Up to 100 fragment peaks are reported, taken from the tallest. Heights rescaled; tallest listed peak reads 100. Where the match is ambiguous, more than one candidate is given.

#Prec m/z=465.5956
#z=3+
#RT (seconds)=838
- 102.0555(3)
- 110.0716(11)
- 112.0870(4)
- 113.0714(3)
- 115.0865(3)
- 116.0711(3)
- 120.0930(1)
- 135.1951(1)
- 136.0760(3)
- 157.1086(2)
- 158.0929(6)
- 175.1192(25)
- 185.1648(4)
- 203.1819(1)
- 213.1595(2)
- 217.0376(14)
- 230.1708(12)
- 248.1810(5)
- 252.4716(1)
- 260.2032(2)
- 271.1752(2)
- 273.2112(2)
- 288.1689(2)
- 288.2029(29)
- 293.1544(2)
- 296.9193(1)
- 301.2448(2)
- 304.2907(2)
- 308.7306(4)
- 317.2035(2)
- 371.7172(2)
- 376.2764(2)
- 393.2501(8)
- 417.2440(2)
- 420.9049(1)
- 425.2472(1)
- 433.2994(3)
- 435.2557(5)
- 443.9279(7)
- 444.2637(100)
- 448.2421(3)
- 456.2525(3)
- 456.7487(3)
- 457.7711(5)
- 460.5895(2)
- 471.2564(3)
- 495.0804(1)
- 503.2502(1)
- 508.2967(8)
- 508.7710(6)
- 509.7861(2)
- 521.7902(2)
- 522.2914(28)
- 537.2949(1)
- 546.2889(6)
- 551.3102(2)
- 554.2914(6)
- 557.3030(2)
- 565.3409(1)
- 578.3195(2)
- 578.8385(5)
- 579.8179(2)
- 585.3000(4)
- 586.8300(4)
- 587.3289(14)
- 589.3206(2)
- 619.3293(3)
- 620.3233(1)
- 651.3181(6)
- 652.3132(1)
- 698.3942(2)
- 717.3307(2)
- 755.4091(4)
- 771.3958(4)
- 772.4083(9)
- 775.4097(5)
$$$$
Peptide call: [+229.1629]-M[+15.9949]K[+229.1629]DEELR - very high, 98%
Elemental formula: C53[13C]8H105N13[15N]2O19S | Explained intensity: 45% | Bond coverage: 5 of 6 | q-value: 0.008
What each peak is:
102.0555  imm. E
112.0870  imm. R-NH3
157.1086  y1-H2O
158.0929  y1-NH3
175.1192  y1
230.1708  intact tag
271.1752  y2-NH3
288.2029  y2
417.2440  y3
425.2472  b3++
444.2637  precursor-CH4SO+++
509.7861  y6++
546.2889  y4
554.2914  b5++

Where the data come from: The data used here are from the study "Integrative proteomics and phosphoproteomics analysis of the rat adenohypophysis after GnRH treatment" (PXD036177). The sample analysed here came from Rattus norvegicus. Sample details: material: adenohypophysis; multiplexed conditions: negative control and GnRH (gonadorelin) treated. The protease here was trypsin. Acquisition: HCD on Q Exactive HF.